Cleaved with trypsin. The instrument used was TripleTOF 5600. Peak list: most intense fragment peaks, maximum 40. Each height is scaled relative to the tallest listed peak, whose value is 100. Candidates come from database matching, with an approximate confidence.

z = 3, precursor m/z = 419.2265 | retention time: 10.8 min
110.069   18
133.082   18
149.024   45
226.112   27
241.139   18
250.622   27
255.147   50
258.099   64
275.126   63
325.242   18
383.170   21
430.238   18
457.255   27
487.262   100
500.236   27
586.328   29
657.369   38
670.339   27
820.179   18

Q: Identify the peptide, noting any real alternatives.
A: HHPQVAVGASPR (0.99)

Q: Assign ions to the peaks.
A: y5 (487.262), b2 (275.126), y2-NH3 (255.147), y7 (657.369), y6 (586.328), b4 2+ (250.622), b4 (500.236), b6 (670.339), y4 (430.238), immonium H (110.069)

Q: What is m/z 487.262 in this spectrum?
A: mz=487.262; ion=y5; description=the last 5 residues (GASPR), charge 1+

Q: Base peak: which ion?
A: The m/z 487.262 peak is y5, meaning the last 5 residues (GASPR), charge 1+.

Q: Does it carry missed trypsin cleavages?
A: None were missed.